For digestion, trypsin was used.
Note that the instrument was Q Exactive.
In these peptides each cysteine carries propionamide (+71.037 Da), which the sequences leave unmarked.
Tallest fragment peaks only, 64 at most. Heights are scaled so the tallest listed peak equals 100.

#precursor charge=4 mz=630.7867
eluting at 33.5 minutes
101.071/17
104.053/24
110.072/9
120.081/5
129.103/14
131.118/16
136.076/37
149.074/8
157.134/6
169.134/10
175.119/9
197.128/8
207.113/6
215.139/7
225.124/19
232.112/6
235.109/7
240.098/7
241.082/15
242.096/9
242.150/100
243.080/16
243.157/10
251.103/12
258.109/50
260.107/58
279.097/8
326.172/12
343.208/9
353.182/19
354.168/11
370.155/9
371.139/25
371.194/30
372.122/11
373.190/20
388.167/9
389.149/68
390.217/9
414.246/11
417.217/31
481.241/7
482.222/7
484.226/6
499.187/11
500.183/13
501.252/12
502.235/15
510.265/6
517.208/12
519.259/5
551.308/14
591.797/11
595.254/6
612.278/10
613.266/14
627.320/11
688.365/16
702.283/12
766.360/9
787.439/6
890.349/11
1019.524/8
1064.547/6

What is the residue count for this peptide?
Length: 23 residues.

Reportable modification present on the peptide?
No modifications to list.

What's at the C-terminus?
Arginine, R.

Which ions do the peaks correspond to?
y1 +R 175.12 | y3 +PA 343.21 | y4 +A 414.25 | y5 +H 551.31 | y6 +H 688.37 | y7 +V 787.44 | y9 +TM 1019.52 | y9^2+ 510.27 | y10^2+ +Y 591.80 | y11^2+ +A 627.32 | y13^2+ +DY 766.36 | b7 702.28 | b9 +MG 890.35 | immonium M 104.05 | immonium H 110.07 | immonium Y 136.08

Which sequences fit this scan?
EHSGAYGMGVDYAYTMVHHAPAR, confident, 99%

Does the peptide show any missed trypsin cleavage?
No missed cleavages.

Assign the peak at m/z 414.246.
m/z 414.246 represents y4, namely the last 4 residues (APAR), charge 1+.

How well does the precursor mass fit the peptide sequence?
That is an error of +2.6 ppm, since the calculated m/z is 630.7850.

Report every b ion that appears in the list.
b7 and b9.